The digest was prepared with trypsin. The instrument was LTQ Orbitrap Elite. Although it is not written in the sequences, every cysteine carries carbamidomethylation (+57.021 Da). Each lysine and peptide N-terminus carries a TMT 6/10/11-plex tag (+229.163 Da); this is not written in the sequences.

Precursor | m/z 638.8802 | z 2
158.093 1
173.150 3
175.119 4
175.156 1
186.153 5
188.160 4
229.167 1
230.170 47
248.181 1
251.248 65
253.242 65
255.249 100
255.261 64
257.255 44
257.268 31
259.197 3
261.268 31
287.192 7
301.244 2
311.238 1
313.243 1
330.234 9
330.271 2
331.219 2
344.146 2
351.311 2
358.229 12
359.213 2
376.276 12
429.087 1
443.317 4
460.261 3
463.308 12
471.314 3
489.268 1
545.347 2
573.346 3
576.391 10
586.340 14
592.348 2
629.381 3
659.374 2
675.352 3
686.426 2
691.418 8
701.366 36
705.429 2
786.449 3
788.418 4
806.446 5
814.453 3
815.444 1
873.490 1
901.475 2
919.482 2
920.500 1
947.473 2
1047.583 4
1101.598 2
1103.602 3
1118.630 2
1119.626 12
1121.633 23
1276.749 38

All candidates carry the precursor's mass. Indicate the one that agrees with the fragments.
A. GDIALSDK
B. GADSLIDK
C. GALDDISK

C
b and y ion matches: 6 for A, 6 for B and 12 for C.

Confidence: 99%
What each peak is: 376.276 is y1+, 463.308 is y2+, 576.391 is y3+, 691.418 is y4+, 806.446 is y5+, 287.192 is b1+, 358.229 is b2+, 471.314 is b3+, 586.340 is b4+, 701.366 is b5+, 814.453 is b6+, 901.475 is b7+, 259.197 is a1+, 330.234 is a2+, 443.317 is a3+, 873.490 is a7+, 1276.749 is prec+, 230.170 is intact tag